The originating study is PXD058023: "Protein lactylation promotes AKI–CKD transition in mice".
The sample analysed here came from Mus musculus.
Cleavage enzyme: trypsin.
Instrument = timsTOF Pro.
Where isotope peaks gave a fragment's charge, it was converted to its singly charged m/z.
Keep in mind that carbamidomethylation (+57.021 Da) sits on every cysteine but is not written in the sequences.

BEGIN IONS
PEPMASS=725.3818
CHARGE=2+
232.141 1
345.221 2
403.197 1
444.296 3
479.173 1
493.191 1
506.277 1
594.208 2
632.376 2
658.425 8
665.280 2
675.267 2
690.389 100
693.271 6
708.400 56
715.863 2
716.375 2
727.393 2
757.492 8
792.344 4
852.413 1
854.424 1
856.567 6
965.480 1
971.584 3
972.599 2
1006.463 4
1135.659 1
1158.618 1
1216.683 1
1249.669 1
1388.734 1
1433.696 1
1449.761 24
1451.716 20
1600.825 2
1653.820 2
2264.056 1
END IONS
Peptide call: AEDYDVVK(hib)VIGR (prob. 90%)
Elemental formula: C64H104N16O22
Backbone bonds with an ion: 8 of 11
From protein: Rho-associated protein kinase 2 (Rock2, P70336)
Position in protein: 89-100
Species: Mus musculus
Neutral mass: 1448.749 Da
Order taken from the database: A1-E2, D3-Y4, G11-R12
Marked peaks:
- y2, 232.14
- y3, 345.22
- y4, 444.30
- b4, 479.17
- b5, 594.21
- y5, 658.43
- a6, 665.28
- b6-H2O, 675.27
- b6, 693.27
- precursor-H2O++, 716.38
- y6, 757.49
- b7, 792.34
- y7, 856.57
- y8, 971.58
- b8, 1006.46
- y10, 1249.67
- precursor, 1449.76